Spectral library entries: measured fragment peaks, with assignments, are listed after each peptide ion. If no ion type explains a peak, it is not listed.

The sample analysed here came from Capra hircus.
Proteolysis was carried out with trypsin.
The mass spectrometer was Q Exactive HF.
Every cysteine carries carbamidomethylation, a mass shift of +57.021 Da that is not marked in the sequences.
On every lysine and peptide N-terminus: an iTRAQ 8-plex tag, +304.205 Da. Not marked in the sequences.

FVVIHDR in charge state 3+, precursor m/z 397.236
```text
(110.0712 636) "H immonium"
(112.0870 54) "R-NH3 immonium"
(158.0938 52) "y(1)-NH3"
(175.1189 737) "y(1)"
(214.1061 223) "y(3)++"
(251.1509 156) "internal IH"
(253.0932 214) "internal HD"
(273.1193 54) "y(2)-NH3"
(290.1441 230) "y(2)"
(305.2084 157) "intact tag"
(350.2177 56) "internal VIH"
(410.1793 133) "y(3)-NH3"
(424.2828 279) "a(1)"
(427.2031 294) "y(3)"
(452.2776 1000) "b(1)"
(523.2604 68) "y(4)-NH3"
(523.3481 97) "a(2)"
(540.2890 309) "y(4)"
(551.3440 357) "b(2)"
(639.3533 184) "y(5)"
```
Match confidence: high, 99%

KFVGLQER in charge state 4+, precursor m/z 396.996
```text
(101.0710 89) "Q immonium"
(143.1183 97) "internal GL-CO"
(158.0928 65) "y(1)-NH3"
(171.1131 32) "internal GL"
(175.1191 172) "y(1)"
(299.1725 29) "internal GLQ"
(304.1627 50) "y(2)"
(369.2569 1000) "b(1)++"
(415.1947 53) "y(3)-NH3"
(432.2205 160) "y(3)"
(442.7911 204) "b(2)++"
(520.8400 35) "b(4)++"
(545.3063 31) "y(4)"
(585.3024 28) "y(5)-NH3"
(602.3264 452) "y(5)"
(701.4028 69) "y(6)"
```
Match confidence: high, 99%

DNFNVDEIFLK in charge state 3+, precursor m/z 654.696
```text
(102.0549 226) "E immonium"
(214.1185 73) "internal NV"
(215.1028 86) "internal VD"
(245.0762 248) "internal DE"
(262.1196 87) "internal NF"
(305.2097 149) "intact tag"
(420.2357 427) "b(1)"
(451.3142 1000) "y(1)"
(534.2797 636) "b(2)"
(564.3997 502) "y(2)"
(681.3495 422) "b(3)"
(711.4664 392) "y(3)"
(767.3901 85) "a(4)"
(795.3904 819) "b(4)"
(824.5545 60) "y(4)"
(894.4611 211) "b(5)"
(992.4637 113) "b(6)-NH3"
(1009.4862 584) "b(6)"
(1138.5259 514) "b(7)"
```
Match confidence: high, 99%

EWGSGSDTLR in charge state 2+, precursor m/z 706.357
```text
(112.0869 110) "R-NH3 immonium"
(158.0927 201) "y(1)-NH3"
(159.0900 114) "W immonium"
(175.1190 1000) "y(1)"
(187.1442 138) "internal TL-CO"
(215.1395 83) "internal TL"
(271.1767 129) "y(2)-NH3"
(288.2029 155) "y(2)"
(389.2508 999) "y(3)"
(434.2513 889) "b(1)"
(592.3386 105) "a(2)"
(620.3322 111) "b(2)"
(648.3314 146) "y(6)"
(677.3522 97) "b(3)"
(735.3666 145) "y(7)"
(775.3619 82) "y(8)-NH3"
(792.3851 481) "y(8)"
(961.4349 116) "y(9)-NH3"
(978.4641 808) "y(9)"
(1023.4600 246) "b(7)"
```
Match confidence: high, 99%

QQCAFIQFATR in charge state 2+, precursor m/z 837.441
```text
(101.0711 291) "Q immonium"
(158.0931 225) "y(1)-NH3"
(175.1189 1000) "y(1)"
(259.1407 194) "y(2)-NH3"
(433.2663 713) "b(1)"
(494.2715 218) "y(4)"
(561.3258 195) "b(2)"
(622.3309 346) "y(5)"
(735.4232 200) "y(6)"
(792.3936 299) "b(4)"
(882.4771 293) "y(7)"
(939.4616 363) "b(5)"
(953.5278 285) "y(8)"
(1113.5474 485) "y(9)"
(1224.5820 167) "y(10)-NH3"
(1241.6075 640) "y(10)"
```
Match confidence: high, 99%